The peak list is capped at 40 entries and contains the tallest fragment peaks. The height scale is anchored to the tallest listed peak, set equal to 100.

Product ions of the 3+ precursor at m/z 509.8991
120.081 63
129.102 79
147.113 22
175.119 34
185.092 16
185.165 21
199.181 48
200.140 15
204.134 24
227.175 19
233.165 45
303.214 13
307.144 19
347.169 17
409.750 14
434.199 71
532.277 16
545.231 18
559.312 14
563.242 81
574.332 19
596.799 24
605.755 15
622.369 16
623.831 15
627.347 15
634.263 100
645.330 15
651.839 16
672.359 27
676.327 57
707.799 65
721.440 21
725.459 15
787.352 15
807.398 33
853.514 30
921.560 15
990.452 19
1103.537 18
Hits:
#1 IFGPTRDMECACGK	0.90
Calculated mass: 1526.6680 Da
Error: +4.9 ppm
Matched intensity: 36%
Cleavages seen: 6 of 13
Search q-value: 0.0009
From protein: DNA-directed RNA polymerase subunit beta' (rpoC, B2UQY1)
Location: 64-77
Observed mass: 1526.675 Da
Annotated peaks:
120.081 63 F immonium
129.102 79 y(1)-H2O+
147.113 22 y(1)+
175.119 34 none
185.092 16 none
185.165 21 none
199.181 48 none
200.140 15 none
204.134 24 y(2)+
227.175 19 none
233.165 45 a(2)+
303.214 13 none
307.144 19 y(3)+
347.169 17 none
409.750 14 none
434.199 71 none
532.277 16 none
545.231 18 none
559.312 14 none
563.242 81 none
574.332 19 none
596.799 24 none
605.755 15 y(11)++
622.369 16 none
623.831 15 none
627.347 15 none
634.263 100 y(12)++
645.330 15 none
651.839 16 none
672.359 27 none
676.327 57 none
707.799 65 y(13)++
721.440 21 none
725.459 15 none
787.352 15 none
807.398 33 none
853.514 30 none
921.560 15 none
990.452 19 none
1103.537 18 none
Probably co-isolated: LLAKIDAQLESGDR/3 at m/z 510.29, with 175.119: y(1)+ | 227.175: b(2)+ | 347.169: y(3)+ | 434.199: y(4)+ | 563.242: y(5)+ | 676.327: y(6)+ | 725.459: b(7)+ | 853.514: b(8)+ | 990.452: y(9)+ | 1103.537: y(10)+

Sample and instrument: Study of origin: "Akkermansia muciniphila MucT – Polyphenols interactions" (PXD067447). organism=Akkermansia muciniphila ATCC BAA-835. Proteolytic enzyme: trypsin. The fragmentation method was HCD, and the measurements were made on Orbitrap Exploris 480.